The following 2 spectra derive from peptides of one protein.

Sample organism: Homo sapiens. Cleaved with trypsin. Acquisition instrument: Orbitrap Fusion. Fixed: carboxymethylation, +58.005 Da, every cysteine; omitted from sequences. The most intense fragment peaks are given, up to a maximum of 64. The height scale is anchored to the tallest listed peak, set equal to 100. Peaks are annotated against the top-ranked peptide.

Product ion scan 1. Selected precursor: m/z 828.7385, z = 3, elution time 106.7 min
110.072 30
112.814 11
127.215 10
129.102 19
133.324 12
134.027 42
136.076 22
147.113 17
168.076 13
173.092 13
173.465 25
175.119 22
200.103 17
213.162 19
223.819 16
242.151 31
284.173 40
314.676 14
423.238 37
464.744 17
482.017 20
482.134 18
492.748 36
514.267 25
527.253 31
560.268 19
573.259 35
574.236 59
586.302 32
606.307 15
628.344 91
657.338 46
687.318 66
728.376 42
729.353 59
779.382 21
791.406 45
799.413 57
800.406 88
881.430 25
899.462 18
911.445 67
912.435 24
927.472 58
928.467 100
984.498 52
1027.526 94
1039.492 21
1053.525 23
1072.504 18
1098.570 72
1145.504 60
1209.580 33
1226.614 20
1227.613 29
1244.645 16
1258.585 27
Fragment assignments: 110.07 = immonium H, 129.10 = y(1)-H2O, 136.08 = immonium Y, 147.11 = y(1), 173.09 = b(2), 200.10 = internal AQ, 242.15 = internal LQ, 284.17 = y(2), 423.24 = b(4), 492.75 = b(10)^2+, 514.27 = y(8)^2+, 573.26 = b(11)^2+, 574.24 = y(4), 586.30 = b(5), 657.34 = b(6), 687.32 = y(5), 728.38 = b(7), 729.35 = b(14)^2+, 779.38 = y(13)^2+, 799.41 = b(8), 800.41 = y(6), 899.46 = b(17)^2+, 911.45 = y(7)-NH3, 927.47 = b(9), 928.47 = y(7), 984.50 = b(10), 1027.53 = y(8), 1098.57 = y(9), 1145.50 = b(11), 1209.58 = y(10)-NH3, 1226.61 = y(10), 1227.61 = y(10) iso1, 1258.59 = b(12)
Leading candidate: TALHYAAAQGCLQAVQILCEHK (near certain)

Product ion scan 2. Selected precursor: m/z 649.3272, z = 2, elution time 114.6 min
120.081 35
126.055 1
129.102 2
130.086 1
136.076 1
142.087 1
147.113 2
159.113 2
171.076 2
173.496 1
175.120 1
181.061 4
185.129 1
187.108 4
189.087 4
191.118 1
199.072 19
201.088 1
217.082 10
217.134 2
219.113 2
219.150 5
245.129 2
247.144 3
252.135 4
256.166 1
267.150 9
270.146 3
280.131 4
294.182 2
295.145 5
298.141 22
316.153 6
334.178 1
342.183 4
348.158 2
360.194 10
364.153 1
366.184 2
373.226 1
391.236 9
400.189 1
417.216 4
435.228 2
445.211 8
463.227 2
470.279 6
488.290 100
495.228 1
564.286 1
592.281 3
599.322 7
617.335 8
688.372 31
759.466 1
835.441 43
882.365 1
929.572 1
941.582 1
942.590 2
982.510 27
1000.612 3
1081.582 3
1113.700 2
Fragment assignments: 120.08 = immonium F, 129.10 = y(1)-H2O, 130.09 = y(1)-NH3, 147.11 = y(1), 159.11 = internal SV-CO, 187.11 = internal SV, 189.09 = a(2), 191.12 = internal FA-CO, 199.07 = b(2)-H2O, 201.09 = internal AE, 217.08 = b(2), 217.13 = internal PF-CO, 219.11 = internal FA, 219.15 = internal VF-CO, 245.13 = internal PF, 247.14 = internal VF, 267.15 = internal FF-CO, 294.18 = y(2), 295.15 = internal FF, 298.14 = b(3)-H2O, 316.15 = b(3), 334.18 = internal SVF, 342.18 = internal PPF, 348.16 = internal FAE, 366.18 = internal FFA, 373.23 = y(3)-H2O, 391.24 = y(3), 435.23 = a(4), 445.21 = b(4)-H2O, 463.23 = b(4), 470.28 = y(4)-H2O, 488.29 = y(4), 495.23 = internal FFAE, 592.28 = b(5)-H2O, 599.32 = y(5)-H2O, 617.34 = y(5), 688.37 = y(6), 835.44 = y(7), 982.51 = y(8), 1081.58 = y(9)
Leading candidate: ESVFFAEPPFK (near certain)

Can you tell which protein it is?
Ankycorbin (RAI14, Q9P0K7).

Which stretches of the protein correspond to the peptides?
TALHYAAAQGCLQAVQILCEHK (121-142), ESVFFAEPPFK (303-313).

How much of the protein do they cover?
3% (33 of 980 residues).